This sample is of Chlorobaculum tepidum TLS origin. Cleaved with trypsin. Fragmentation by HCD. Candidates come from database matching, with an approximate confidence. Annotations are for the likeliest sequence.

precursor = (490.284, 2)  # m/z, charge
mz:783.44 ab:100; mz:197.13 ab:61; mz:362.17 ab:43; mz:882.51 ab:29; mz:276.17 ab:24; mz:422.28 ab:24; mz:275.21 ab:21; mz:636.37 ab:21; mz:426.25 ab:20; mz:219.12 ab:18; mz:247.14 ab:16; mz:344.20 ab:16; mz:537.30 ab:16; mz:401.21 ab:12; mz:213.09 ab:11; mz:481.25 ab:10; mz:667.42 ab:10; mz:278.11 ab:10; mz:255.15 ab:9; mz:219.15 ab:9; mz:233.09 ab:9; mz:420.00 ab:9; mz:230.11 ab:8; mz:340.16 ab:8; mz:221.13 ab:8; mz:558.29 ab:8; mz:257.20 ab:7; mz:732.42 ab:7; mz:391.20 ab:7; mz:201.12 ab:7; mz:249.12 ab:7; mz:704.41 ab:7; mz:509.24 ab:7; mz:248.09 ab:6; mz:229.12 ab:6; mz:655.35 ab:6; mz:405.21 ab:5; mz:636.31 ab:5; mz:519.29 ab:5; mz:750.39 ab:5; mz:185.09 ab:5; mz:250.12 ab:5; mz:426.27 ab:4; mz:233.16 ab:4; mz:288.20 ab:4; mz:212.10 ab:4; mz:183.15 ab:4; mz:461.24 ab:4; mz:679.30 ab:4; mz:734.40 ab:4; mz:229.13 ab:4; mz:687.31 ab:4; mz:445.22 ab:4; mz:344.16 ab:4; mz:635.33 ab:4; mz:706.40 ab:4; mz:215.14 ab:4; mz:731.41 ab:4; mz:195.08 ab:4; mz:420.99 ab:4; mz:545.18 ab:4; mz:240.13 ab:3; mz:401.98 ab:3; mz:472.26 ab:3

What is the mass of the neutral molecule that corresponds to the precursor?
That works out to 978.553 Da: (m/z − 1.00728) × 2.

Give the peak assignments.
275.21 → y2
422.28 → y3
537.30 → y4
636.37 → y5
783.44 → y6
882.51 → y7
197.13 → b2
344.20 → b3
558.29 → b5
257.20 → y2-H2O
519.29 → y4-H2O
219.15 → internal VF-CO
247.14 → internal VF
276.17 → internal FK
362.17 → internal FVD
391.20 → internal DFK
461.24 → internal VFVD
509.24 → internal FVDF

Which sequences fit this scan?
- PVFVDFKK [99%]